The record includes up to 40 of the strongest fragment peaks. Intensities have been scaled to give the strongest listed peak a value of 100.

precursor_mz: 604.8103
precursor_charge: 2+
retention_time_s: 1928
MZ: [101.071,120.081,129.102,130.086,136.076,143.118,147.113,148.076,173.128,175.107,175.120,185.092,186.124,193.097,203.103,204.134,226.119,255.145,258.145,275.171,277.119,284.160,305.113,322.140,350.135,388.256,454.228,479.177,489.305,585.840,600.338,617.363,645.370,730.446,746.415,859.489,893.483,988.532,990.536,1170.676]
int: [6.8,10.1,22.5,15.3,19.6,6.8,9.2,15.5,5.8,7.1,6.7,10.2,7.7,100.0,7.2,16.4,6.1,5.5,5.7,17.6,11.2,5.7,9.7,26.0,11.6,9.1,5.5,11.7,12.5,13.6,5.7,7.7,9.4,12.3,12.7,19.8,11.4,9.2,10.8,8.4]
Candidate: (cam)-YEELQTLAGK
ID confidence: 85%
Also possible: something unlisted (prob. 15%)
Explained intensity: 66%
Bonds covered: 9 of 9
From protein: Keratin, type II cytoskeletal 8 (KRT8, A0A5F5PVN6)
Residues: 292-301
Protein's organism: Equus caballus
Measured neutral mass: 1207.606 Da
Residues whose order the peaks leave open: none
Fragment assignments: 147.113 y1; 204.134 y2; 275.171 y3; 388.256 y4; 489.305 y5; 617.363 y6; 730.446 y7; 859.489 y8; 988.532 y9; 350.135 b2; 479.177 b3; 129.102 y1-H2O; 130.086 y1-NH3; 186.124 y2-H2O; 258.145 y3-NH3; 600.338 y6-NH3; 193.097 a1; 322.140 a2; 101.071 imm. Q; 136.076 imm. Y

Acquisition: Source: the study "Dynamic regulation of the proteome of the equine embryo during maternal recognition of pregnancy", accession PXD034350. Species of origin: Equus caballus. Embryo samples concentrated on 10K Amicon filters, short SDS-PAGE, in-gel reduction, alkylation, LysC and trypsin digestion; nano-LC on a 50 cm C18 EasySpray column coupled to a Q Exactive HF-X, data-dependent acquisition, MaxQuant analysis. The sample: material: embryo (conceptus). Proteins were digested with trypsin. Fragmentation technique: HCD.